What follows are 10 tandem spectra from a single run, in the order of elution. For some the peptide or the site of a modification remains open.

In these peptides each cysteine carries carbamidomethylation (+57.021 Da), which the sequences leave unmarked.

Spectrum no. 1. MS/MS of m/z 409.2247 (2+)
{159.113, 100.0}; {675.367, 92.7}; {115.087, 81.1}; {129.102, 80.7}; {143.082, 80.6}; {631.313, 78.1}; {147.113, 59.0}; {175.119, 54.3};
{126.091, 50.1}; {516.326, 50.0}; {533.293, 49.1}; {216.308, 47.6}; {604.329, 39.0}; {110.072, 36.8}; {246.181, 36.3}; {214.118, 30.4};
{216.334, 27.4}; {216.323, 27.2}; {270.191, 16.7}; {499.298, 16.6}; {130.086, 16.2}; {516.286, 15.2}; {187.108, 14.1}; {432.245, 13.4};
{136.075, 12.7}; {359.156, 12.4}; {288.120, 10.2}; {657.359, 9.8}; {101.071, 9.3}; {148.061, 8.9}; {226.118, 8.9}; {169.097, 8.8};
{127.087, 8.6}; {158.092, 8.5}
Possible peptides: unidentified

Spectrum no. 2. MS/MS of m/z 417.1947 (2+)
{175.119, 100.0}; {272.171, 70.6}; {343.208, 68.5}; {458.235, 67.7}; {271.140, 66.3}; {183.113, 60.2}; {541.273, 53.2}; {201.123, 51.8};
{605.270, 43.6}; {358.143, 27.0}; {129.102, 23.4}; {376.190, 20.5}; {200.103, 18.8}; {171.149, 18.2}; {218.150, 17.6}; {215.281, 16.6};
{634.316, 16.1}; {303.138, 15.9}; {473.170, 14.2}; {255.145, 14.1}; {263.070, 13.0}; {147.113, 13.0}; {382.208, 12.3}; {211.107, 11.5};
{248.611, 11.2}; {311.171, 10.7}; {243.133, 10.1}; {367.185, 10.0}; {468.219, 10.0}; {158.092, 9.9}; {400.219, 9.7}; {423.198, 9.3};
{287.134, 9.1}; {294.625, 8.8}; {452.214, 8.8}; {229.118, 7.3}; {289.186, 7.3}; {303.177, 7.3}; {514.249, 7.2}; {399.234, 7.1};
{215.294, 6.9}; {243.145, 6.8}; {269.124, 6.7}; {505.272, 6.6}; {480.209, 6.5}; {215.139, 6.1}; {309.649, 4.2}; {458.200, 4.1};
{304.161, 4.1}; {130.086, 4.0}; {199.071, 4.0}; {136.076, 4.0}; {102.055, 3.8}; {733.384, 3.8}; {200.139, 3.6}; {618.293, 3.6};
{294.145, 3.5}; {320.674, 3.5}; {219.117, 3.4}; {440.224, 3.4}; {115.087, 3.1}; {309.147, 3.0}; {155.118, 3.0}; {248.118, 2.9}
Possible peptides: {"EVM[Oxidation]DAPR": "good"}
Modified residues: oxidation on M3; Formula: C33H56N10O13S; Error: -0.1 ppm; Order not shown by the fragments: E1-V2
Annotation: 102.055 [a1] | 158.092 [y1-NH3] | 175.119 [y1] | 201.123 [a2] | 211.107 [b2-H2O] | 229.118 [b2] | 255.145 [y2-NH3] | 263.070 [internal M[Oxidation]D] | 271.140 [y5-CH4SO++] | 272.171 [y2] | 294.625 [y5-NH3++] | 303.138 [y5++] | 343.208 [y3] | 358.143 [b3-H2O] | 440.224 [y4-H2O] | 458.235 [y4] | 473.170 [b4-H2O] | 541.273 [y5-CH4SO] | 605.270 [y5]

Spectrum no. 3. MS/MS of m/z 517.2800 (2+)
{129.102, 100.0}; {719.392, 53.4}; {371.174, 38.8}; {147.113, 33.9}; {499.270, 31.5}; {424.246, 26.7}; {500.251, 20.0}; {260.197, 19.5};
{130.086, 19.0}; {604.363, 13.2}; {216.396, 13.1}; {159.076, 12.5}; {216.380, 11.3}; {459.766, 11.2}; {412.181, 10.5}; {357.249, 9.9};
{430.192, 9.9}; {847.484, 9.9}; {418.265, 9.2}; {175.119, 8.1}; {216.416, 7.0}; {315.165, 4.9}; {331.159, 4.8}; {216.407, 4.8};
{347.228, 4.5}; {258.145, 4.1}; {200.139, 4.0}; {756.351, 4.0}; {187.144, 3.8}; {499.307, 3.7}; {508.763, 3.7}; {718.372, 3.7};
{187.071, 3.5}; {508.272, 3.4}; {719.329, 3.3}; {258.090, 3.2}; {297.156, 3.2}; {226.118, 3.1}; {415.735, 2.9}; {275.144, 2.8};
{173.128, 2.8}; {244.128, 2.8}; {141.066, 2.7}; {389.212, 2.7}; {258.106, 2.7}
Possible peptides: {"DAKDSIGSLK": "good"}
Modified residues: none; Formula: C43H76N12O17; Error: +0.3 ppm; Order not shown by the fragments: S5-G7
Annotation: 129.102 [y1-H2O] | 130.086 [y1-NH3] | 147.113 [y1] | 159.076 [a2] | 187.071 [b2] | 200.139 [internal AK] | 244.128 [internal KD] | 258.145 [internal SIG] | 260.197 [y2] | 297.156 [b3-H2O] | 315.165 [b3] | 331.159 [internal KDS] | 347.228 [y3] | 412.181 [b4-H2O] | 415.735 [y8-NH3++] | 424.246 [y8++] | 430.192 [b4] | 459.766 [y9++] | 508.272 [precursor-H2O++] | 508.763 [precursor-NH3++] | 604.363 [y6] | 719.392 [y7] | 756.351 [b8-H2O] | 847.484 [y8]

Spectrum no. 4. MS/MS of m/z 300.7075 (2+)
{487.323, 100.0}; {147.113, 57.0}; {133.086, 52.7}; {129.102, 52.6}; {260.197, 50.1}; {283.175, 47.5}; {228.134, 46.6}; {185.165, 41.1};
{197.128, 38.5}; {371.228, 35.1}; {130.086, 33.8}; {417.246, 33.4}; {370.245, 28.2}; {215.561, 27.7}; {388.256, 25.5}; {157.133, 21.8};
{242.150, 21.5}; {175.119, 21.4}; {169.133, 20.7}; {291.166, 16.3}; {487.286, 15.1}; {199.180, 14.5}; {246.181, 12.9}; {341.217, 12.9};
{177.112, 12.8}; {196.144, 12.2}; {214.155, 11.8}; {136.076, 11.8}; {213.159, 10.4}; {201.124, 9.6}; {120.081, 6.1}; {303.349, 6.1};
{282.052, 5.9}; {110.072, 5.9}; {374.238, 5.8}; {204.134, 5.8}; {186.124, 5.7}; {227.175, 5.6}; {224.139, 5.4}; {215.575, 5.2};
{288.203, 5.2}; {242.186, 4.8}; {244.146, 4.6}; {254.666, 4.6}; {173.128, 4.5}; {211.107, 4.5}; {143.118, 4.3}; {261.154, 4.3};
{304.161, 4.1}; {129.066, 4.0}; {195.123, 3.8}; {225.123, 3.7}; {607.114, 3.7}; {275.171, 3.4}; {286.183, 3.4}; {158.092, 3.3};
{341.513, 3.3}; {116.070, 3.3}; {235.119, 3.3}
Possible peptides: no confident match

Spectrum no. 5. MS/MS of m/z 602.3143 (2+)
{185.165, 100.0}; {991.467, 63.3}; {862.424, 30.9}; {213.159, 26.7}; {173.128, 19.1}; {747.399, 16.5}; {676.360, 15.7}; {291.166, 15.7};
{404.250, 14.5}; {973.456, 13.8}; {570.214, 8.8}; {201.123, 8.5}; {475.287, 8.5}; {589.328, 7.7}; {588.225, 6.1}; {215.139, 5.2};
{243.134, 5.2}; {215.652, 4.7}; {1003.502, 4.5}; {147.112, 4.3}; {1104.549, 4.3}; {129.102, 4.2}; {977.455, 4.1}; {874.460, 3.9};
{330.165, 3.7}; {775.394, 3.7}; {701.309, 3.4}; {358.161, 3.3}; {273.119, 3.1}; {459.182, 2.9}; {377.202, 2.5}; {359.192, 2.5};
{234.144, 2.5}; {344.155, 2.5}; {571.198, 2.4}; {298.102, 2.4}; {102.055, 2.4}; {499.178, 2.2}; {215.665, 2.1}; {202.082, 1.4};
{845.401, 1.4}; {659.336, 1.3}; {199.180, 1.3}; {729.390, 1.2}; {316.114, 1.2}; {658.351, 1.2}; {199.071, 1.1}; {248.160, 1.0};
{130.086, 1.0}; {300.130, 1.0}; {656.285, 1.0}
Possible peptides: {"IVEADSGAIGGSK": "fair", "IVEDASGAIGGSK": "speculative"}
The order of two neighbouring residues is in doubt.
Annotation (top candidate): 102.055 [immonium E] | 129.102 [y1-H2O] | 130.086 [y1-NH3] | 147.112 [y1] | 185.165 [a2] | 202.082 [internal GGS] | 213.159 [b2] | 234.144 [y2] | 291.166 [y3] | 298.102 [internal EAD-H2O] | 316.114 [internal EAD] | 589.328 [y7] | 658.351 [y8-H2O] | 659.336 [y8-NH3] | 676.360 [y8] | 845.401 [y10-NH3] | 862.424 [y10] | 973.456 [y11-H2O] | 991.467 [y11]

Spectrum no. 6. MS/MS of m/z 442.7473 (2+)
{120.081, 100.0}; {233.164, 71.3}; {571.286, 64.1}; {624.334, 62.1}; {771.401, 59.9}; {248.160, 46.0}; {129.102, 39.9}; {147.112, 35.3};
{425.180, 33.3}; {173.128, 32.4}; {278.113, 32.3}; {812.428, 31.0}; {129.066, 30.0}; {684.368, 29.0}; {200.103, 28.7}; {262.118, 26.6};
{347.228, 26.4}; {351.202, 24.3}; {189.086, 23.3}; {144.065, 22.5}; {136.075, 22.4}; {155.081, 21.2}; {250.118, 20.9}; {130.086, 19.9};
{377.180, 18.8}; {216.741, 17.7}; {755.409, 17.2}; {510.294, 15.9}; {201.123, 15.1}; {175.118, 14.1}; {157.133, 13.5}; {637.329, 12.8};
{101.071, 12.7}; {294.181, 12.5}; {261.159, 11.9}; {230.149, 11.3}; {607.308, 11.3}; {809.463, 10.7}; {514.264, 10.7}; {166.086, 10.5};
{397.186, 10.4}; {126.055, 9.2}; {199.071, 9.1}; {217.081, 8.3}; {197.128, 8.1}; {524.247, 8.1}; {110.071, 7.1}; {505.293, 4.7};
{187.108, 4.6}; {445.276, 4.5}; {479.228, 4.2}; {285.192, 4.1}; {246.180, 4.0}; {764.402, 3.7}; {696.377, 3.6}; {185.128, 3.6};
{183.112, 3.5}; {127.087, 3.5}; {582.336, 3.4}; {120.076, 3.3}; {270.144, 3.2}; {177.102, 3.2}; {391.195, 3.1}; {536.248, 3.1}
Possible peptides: {"LFNYVTK": "good"}
Modified residues: none; Formula: C43H65N9O11; Error: -0.3 ppm; Order not shown by the fragments: none
Annotation: 120.081 [immonium F] | 129.102 [y1-H2O] | 130.086 [y1-NH3] | 136.075 [immonium Y] | 147.112 [y1] | 173.128 [internal VT-CO] | 183.112 [internal VT-H2O] | 201.123 [internal VT] | 230.149 [y2-H2O] | 233.164 [a2] | 248.160 [y2] | 250.118 [internal NY-CO] | 261.159 [b2] | 262.118 [internal FN] | 278.113 [internal NY] | 347.228 [y3] | 377.180 [internal NYV] | 425.180 [internal FNY] | 510.294 [y4] | 524.247 [internal FNYV] | 607.308 [y5-NH3] | 624.334 [y5] | 637.329 [b5] | 771.401 [y6]

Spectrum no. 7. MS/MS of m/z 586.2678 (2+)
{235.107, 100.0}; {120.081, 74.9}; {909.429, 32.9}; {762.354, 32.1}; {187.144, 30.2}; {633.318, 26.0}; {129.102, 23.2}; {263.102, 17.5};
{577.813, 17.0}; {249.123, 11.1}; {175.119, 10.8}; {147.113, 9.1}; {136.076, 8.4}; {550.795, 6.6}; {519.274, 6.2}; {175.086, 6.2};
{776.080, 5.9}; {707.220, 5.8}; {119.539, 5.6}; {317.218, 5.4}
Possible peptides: {"DFFENSDVAK": "good"}
Modified residues: none; Formula: C52H74N12O19; Error: +1.5 ppm; Order not shown by the fragments: D1-F2, S6-D7, V8-A9
Annotation: 120.081 [immonium F] | 129.102 [y1-H2O] | 147.113 [y1] | 235.107 [a2] | 263.102 [b2] | 317.218 [y3] | 519.274 [y5] | 633.318 [y6] | 762.354 [y7] | 909.429 [y8]

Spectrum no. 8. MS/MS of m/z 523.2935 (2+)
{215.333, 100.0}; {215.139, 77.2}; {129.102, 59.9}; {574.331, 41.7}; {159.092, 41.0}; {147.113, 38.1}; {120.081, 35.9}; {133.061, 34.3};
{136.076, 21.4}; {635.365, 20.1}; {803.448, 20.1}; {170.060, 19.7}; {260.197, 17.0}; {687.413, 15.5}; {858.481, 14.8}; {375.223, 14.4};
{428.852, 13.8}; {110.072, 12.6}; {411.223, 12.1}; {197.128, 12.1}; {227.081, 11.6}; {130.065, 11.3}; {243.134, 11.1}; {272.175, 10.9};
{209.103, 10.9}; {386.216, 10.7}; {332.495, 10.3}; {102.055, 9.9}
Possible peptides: no peptide assigned

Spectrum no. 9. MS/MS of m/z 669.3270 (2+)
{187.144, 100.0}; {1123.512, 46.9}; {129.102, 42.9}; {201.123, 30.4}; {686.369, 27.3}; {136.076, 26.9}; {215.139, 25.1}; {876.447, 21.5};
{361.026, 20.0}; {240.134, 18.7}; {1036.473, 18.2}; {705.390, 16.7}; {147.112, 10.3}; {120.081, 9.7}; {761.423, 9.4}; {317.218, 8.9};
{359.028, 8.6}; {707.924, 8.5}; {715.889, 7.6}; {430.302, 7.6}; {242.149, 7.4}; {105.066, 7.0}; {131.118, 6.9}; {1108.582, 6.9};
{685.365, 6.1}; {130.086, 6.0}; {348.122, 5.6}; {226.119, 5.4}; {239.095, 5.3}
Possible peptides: {"TLSCDAMELGLK": "firm"}
Modified residues: only the fixed ones; Formula: C55H96N14O20S2; Error: +2.1 ppm; Order not shown by the fragments: T1-L2, A6-E8, G10-L11
Annotation: 129.102 [y1-H2O] | 130.086 [y1-NH3] | 147.112 [y1] | 187.144 [a2] | 201.123 [internal LS] | 215.139 [b2] | 317.218 [y3] | 430.302 [y4] | 761.423 [y7] | 876.447 [y8] | 1036.473 [y9] | 1123.512 [y10]

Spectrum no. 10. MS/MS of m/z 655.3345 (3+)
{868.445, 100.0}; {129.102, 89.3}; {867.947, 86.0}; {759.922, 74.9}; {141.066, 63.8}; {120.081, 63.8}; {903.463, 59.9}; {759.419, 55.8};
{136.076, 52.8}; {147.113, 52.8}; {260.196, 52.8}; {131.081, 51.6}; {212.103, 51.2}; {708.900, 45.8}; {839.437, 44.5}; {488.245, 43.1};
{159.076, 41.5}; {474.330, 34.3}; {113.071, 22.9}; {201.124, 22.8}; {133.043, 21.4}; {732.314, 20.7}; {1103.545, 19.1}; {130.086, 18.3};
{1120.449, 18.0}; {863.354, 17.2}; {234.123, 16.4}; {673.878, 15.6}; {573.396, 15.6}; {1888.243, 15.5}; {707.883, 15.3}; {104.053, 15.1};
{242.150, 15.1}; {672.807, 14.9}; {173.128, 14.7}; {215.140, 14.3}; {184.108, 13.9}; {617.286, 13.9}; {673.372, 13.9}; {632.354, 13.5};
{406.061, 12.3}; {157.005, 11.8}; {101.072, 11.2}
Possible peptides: {"GTAGCTAMREDQIITVLK": "firm"}
Modified residues: only the fixed ones; Formula: C81H142N24O28S2; Error: -2.5 ppm; Order not shown by the fragments: G1-T2, M8-I13, I14-V16
Annotation: 101.072 [immonium Q] | 104.053 [immonium M] | 129.102 [y1-H2O] | 130.086 [y1-NH3] | 131.081 [a2] | 133.043 [immonium C(cam)] | 141.066 [b2-H2O] | 147.113 [y1] | 159.076 [b2] | 173.128 [internal TV-CO] | 201.124 [internal TV] | 212.103 [b3-H2O] | 215.140 [internal IT] | 242.150 [internal QI] | 260.196 [y2] | 573.396 [y5] | 673.372 [y11++] | 673.878 [y11++ M+1] | 708.900 [y12++] | 759.419 [y13++] | 759.922 [y13++ M+1] | 839.437 [y14++] | 867.947 [y15++] | 868.445 [y15++ M+1] | 903.463 [y16++]

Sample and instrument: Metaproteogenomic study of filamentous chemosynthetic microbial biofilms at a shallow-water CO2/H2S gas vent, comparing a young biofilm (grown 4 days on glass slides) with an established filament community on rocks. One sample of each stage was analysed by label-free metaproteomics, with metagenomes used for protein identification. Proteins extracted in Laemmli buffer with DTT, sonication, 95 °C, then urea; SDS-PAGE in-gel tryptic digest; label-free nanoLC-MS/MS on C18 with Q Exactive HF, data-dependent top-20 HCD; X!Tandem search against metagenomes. Sample details: organism: microbial mat metagenome (Epsilon- and Gammaproteobacteria); material: filamentous microbial biofilm; setting: shallow-water marine gas vent, about 3 m depth; extract: total protein, Laemmli buffer and urea, in-gel trypsin digest; method: label-free nanoLC-MS/MS, C18, Q Exactive HF, data-dependent acquisition. Proteolytic enzyme: trypsin.